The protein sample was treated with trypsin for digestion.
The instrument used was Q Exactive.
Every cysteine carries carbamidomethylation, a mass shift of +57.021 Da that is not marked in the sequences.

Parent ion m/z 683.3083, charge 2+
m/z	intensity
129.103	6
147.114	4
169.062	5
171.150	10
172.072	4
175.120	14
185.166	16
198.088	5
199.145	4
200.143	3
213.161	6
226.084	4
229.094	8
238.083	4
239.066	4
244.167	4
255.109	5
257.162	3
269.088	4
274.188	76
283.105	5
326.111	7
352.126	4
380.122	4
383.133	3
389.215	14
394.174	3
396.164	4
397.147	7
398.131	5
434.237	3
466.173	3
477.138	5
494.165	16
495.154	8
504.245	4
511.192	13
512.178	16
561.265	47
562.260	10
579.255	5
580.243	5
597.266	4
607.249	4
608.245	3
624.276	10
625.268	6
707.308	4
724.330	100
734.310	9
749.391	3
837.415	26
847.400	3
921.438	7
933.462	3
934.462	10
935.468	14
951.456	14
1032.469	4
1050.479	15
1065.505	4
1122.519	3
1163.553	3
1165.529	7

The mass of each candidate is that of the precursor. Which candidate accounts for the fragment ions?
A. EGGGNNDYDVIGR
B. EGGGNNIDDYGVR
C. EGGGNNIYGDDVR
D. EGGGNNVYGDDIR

Selected: C, EGGGNNIYGDDVR.

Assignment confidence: 99%
Assigned peaks: y1 +R (175.120); y2 +V (274.188); y3 +D (389.215); y4 +D (504.245); y5 +G (561.265); y6 +Y (724.330); y7 +I (837.415); y8 +N (951.456); y9 +N (1065.505); y10 +G (1122.519); y2-NH3 (257.162); y6-NH3 (707.308); b2-H2O (169.062); b3-H2O (226.084); b4-H2O (283.105); b5-H2O (397.147); b5-NH3 (398.131); b6-H2O (511.192); b6-NH3 (512.178); b7-H2O (624.276); b7-NH3 (625.268); GN internal (172.072); NN internal (229.094)